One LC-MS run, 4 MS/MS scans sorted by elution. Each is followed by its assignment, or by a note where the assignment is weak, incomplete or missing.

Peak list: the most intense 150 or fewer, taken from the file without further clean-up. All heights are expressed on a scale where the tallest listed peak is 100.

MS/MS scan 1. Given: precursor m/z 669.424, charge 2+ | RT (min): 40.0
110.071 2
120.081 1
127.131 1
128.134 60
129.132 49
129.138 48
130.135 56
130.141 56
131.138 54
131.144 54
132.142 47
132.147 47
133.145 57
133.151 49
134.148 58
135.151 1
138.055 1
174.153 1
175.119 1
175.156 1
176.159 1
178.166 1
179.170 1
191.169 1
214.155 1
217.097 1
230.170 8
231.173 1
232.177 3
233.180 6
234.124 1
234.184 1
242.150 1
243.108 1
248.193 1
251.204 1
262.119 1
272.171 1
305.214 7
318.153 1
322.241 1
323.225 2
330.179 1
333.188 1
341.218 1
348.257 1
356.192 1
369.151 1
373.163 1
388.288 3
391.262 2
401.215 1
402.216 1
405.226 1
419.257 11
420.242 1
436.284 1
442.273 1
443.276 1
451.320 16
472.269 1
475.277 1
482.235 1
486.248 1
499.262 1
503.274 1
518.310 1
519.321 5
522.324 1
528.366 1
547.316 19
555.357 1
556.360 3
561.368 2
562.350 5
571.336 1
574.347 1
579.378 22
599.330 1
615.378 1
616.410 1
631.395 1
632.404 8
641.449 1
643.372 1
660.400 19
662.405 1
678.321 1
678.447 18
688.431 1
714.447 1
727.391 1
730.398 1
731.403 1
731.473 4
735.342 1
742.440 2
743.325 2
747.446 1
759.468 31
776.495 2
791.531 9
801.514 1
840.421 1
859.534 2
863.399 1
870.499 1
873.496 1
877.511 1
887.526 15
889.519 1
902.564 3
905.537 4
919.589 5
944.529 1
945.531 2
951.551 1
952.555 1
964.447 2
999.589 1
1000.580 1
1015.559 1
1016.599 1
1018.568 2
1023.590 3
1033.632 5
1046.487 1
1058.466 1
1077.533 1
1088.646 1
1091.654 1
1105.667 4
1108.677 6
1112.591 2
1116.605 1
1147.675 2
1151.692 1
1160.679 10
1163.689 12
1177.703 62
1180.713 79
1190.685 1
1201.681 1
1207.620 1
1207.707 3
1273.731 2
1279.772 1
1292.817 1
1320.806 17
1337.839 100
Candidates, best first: unassigned

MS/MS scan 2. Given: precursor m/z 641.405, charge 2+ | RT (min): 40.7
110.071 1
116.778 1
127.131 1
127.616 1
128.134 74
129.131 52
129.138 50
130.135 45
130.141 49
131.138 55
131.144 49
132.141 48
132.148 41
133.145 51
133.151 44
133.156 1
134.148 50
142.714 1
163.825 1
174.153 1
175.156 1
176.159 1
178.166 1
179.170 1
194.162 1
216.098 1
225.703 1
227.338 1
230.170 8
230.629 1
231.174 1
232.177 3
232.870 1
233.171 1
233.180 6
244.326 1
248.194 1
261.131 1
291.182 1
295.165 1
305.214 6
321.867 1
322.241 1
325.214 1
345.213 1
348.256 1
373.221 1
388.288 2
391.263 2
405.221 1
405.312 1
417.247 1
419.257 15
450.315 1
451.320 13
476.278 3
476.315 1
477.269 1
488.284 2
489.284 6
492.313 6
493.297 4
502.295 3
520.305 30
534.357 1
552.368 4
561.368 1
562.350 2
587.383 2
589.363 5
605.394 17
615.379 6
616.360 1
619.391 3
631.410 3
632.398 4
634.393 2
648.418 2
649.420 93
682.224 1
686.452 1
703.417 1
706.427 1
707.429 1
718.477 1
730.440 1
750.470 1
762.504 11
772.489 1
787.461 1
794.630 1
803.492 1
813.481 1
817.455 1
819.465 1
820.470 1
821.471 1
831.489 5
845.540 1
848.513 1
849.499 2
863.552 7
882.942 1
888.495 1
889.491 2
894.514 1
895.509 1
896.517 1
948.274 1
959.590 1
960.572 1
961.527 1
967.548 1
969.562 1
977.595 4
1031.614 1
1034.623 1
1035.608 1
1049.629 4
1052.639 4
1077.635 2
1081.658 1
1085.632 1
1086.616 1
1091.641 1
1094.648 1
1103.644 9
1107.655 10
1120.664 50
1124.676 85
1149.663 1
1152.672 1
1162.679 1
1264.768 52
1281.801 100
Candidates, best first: not identified

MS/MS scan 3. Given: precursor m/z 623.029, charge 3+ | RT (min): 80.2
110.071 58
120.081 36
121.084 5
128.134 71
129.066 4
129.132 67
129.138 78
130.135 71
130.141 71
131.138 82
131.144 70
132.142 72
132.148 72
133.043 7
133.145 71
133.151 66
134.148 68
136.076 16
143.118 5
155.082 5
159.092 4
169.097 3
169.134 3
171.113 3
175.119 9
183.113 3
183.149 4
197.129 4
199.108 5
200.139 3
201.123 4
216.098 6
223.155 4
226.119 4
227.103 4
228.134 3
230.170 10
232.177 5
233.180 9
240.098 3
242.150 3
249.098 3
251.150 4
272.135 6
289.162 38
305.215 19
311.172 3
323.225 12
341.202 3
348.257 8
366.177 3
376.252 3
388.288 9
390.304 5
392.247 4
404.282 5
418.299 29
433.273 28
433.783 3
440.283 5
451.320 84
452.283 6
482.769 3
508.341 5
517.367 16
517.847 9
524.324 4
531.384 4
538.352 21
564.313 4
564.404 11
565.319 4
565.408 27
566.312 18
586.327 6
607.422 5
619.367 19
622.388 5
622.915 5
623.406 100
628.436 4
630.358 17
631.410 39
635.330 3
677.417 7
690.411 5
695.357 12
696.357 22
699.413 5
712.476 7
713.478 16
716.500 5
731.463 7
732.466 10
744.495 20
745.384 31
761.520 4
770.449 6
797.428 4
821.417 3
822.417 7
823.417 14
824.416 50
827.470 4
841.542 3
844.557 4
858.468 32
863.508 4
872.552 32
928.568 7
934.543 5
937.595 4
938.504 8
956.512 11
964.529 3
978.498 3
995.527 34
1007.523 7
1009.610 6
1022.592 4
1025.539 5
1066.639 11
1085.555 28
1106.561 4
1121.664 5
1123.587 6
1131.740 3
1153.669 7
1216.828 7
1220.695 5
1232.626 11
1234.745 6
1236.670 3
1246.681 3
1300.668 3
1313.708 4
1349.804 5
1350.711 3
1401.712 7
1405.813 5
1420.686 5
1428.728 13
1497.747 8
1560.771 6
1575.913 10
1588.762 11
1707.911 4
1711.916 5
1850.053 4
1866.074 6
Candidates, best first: none found

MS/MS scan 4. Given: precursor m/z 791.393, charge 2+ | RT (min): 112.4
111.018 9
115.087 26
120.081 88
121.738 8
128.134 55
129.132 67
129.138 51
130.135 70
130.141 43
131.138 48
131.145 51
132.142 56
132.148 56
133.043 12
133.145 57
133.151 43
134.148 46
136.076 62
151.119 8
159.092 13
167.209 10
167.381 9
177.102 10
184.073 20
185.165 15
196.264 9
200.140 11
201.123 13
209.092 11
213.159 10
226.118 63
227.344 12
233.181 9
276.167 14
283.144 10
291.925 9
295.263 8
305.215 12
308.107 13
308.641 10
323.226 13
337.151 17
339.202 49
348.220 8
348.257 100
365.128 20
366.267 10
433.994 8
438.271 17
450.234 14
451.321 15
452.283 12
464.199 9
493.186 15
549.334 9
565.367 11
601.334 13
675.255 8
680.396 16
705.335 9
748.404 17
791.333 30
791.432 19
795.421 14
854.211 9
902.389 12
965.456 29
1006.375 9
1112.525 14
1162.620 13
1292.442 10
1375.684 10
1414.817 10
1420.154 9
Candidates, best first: not identified

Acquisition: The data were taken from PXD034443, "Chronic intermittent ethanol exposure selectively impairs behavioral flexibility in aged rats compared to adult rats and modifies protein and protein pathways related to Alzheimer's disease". Species: Rattus norvegicus. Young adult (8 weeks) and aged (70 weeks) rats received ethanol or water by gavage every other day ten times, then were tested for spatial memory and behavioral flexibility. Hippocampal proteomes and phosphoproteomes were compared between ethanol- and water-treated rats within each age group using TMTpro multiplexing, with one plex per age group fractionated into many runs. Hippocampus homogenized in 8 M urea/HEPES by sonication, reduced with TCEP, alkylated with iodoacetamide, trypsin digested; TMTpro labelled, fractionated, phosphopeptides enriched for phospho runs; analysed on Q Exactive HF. Sample details: material: hippocampus; time: aged (70 weeks old at start); tmt mix: ethanol gavage and water gavage rats; fraction: 10. Proteolysis: trypsin. MS used: Q Exactive HF.